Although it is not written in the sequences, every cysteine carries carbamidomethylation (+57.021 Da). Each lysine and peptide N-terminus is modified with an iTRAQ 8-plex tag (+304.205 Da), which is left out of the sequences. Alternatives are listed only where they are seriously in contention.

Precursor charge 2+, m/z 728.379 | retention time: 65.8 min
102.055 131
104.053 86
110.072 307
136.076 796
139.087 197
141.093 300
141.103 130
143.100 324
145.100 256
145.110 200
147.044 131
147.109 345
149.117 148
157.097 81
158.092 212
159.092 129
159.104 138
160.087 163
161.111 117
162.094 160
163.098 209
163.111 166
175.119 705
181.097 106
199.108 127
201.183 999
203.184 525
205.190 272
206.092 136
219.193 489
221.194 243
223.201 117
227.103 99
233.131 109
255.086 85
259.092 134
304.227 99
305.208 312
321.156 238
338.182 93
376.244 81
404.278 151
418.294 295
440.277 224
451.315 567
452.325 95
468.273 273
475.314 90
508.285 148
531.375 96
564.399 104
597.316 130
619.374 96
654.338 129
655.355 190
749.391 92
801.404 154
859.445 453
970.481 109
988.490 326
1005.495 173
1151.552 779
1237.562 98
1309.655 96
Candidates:
#1 YEGFFGLYR (99%)
Formula: C64[13C]7H98N15[15N]O17
Share of listed intensity explained: 31%
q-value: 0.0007
Precursor neutral mass: 1454.743 Da
Fragment assignments: [(136.076, "imm Y"), (175.119, "y1"), (859.445, "y7"), (988.490, "y8"), (468.273, "b1"), (321.156, "y2-NH3"), (440.277, "a1"), (158.092, "y1-NH3"), (655.355, "y5"), (1005.495, "b6"), (801.404, "b4"), (508.285, "y4"), (102.055, "imm E"), (597.316, "b2"), (654.338, "b3"), (970.481, "y8-H2O"), (338.182, "y2")]

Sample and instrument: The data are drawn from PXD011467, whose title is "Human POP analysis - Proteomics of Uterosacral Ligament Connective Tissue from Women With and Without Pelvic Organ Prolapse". Source species: Homo sapiens. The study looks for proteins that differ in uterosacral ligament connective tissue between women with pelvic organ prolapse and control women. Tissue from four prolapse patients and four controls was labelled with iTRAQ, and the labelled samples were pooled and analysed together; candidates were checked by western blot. Recorded for this sample: material: uterosacral ligament connective tissue. Enzyme used for proteolysis: trypsin. The mass spectrometer used for acquisition was Q Exactive.